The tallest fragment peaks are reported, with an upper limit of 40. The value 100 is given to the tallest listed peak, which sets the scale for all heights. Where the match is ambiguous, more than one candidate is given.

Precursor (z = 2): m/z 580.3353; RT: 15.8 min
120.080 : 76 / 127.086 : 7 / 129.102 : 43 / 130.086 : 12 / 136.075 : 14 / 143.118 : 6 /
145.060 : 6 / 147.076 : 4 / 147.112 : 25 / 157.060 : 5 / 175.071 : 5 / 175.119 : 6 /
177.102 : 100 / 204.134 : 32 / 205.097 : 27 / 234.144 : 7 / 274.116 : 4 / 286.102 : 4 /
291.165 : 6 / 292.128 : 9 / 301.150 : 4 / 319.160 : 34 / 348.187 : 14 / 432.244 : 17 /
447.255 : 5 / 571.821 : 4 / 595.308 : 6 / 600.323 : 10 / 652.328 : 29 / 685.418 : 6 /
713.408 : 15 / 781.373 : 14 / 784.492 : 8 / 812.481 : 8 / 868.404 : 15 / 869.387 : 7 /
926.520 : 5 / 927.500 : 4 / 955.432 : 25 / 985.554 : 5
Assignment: (+57.02)-RPFAAIVGGSK
P(correct): 0.60
Annotated peaks: 147.112 [y1]; 234.144 [y2]; 291.165 [y3]; 348.187 [y4]; 447.255 [y5]; 600.323 [b5]; 713.408 [b6]; 812.481 [b7]; 926.520 [b9]; 129.102 [y1-18]; 130.086 [y1-17]; 571.821 [p-17(2+)]; 301.150 [internal-VGGS]; 120.080 [imm(F)]

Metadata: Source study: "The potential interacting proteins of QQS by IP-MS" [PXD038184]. The sample is from Arabidopsis thaliana. The sample: material: anthers; time: flower stage 12-15; extract: immunoprecipitate. The protease here was trypsin. MS instrument: LTQ | fragmentation: HCD.